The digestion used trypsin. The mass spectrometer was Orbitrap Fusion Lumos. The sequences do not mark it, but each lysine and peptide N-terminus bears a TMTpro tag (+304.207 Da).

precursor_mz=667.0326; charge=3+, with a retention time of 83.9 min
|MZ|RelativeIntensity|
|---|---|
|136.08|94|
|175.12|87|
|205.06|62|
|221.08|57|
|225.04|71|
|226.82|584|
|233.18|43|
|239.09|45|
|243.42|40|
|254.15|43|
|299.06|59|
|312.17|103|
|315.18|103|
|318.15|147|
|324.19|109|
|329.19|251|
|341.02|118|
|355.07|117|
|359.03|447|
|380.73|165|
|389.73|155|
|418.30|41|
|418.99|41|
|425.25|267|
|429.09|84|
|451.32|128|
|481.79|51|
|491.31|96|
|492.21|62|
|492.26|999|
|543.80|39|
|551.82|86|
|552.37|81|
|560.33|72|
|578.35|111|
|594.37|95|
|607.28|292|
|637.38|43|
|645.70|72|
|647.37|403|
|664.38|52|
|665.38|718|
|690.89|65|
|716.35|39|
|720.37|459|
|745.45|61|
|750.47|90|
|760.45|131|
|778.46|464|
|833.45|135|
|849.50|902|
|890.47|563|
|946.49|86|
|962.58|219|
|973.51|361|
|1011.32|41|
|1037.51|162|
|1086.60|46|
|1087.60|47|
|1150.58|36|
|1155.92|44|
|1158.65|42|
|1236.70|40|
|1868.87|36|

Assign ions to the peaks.
ion	m/z
y1	175.12
y3	329.19
y4	492.26
y5	607.28
y6	720.37
y7	833.45
y8	890.47
y9	1037.51
y10	1150.58
b2	491.31
b3	578.35
b4	665.38
b5	778.46
b6	849.50
b7	962.58
y3-NH3	312.17
y9-CH4SO	973.51
y10-CH4SO	1086.60
b3-H2O	560.33
b4-H2O	647.37
b5-H2O	760.45
a4	637.38
a5	750.47
p-CH4SO^3	645.70
M(ox)G internal	205.06
IM(ox)G internal	318.15
imm Y	136.08
y10-CH4SO M+1	1087.60

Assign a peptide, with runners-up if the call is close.
SVSSLAIM(ox)GLIDYPGR
Confidence: 99%

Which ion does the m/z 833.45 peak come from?
The ion observed at m/z 833.45 is y7. It represents the last 7 residues (LIDYPGR), charge 1+.

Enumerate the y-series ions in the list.
y1, y3, y4, y5, y6, y7, y8, y9 and y10.

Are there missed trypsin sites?
There are none.